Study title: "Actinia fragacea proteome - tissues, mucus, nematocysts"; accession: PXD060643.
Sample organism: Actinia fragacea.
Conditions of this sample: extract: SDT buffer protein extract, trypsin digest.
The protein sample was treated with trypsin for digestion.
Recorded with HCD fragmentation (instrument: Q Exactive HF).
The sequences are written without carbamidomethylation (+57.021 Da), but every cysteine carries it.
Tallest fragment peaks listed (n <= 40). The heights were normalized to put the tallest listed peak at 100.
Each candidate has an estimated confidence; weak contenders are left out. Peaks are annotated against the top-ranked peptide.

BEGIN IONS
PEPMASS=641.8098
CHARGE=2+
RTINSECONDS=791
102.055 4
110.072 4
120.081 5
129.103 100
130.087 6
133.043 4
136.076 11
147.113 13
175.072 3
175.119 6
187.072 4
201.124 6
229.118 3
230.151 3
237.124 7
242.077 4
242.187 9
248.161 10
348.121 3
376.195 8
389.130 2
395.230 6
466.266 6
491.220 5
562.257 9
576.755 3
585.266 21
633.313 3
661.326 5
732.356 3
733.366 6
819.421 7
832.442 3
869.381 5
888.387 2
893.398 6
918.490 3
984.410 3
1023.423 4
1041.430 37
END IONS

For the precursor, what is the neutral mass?
1281.605 Da, i.e. (m/z − 1.00728) × 2.

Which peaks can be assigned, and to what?
y1 at 147.113; y2 at 248.161; y3 at 395.230; y4 at 466.266; y7 at 869.381; y8 at 984.410; y9 at 1041.430; y10 2+ at 585.266; b2 at 242.187; b8 at 888.387; y1-H2O at 129.103; y1-NH3 at 130.087; y2-H2O at 230.151; y9-H2O at 1023.423; y10-NH3 2+ at 576.755; imm. E at 102.055; imm. F at 120.081; imm. C(cam) at 133.043

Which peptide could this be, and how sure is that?
* LKGDCNEAFTK (prob. 99%)

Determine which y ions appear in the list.
y1, y2, y3, y4, y7, y8, y9 and y10.

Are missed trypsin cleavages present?
The peptide has 1, after K2.